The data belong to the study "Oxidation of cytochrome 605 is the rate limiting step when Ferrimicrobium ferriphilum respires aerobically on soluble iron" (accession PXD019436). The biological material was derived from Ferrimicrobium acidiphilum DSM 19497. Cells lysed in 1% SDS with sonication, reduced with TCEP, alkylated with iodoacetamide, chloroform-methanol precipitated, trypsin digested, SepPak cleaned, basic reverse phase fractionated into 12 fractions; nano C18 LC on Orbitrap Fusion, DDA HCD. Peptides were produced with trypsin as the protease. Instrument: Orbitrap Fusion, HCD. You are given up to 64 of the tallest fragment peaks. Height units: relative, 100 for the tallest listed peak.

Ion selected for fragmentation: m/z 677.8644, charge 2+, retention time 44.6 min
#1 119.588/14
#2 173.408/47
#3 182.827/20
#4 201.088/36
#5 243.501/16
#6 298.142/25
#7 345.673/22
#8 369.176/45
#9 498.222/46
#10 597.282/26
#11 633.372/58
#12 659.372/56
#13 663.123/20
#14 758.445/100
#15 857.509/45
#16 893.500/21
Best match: [Gln->pyro-Glu]-QSVAEVVAELQAK, very likely, 90%
Modified residues: cyclisation to pyroglutamate on the N-terminus
Monoisotopic mass: 1353.7140 Da
Precursor mass error: +0.2 ppm
Share of listed intensity explained: 63%
From protein: Histidine--tRNA ligase (hisS, A0A0D8FTV4)
Measured neutral mass: 1353.714 Da
Residues the ladder does not order: Q1-V3, A8-K13
Peaks accounted for: 659.37 = y6, 758.45 = y7 +V, 857.51 = y8 +V, 298.14 = b3 +[Gln->pyro-Glu]-QSV, 369.18 = b4 +A, 498.22 = b5 +E, 597.28 = b6 +V, 201.09 = int. AE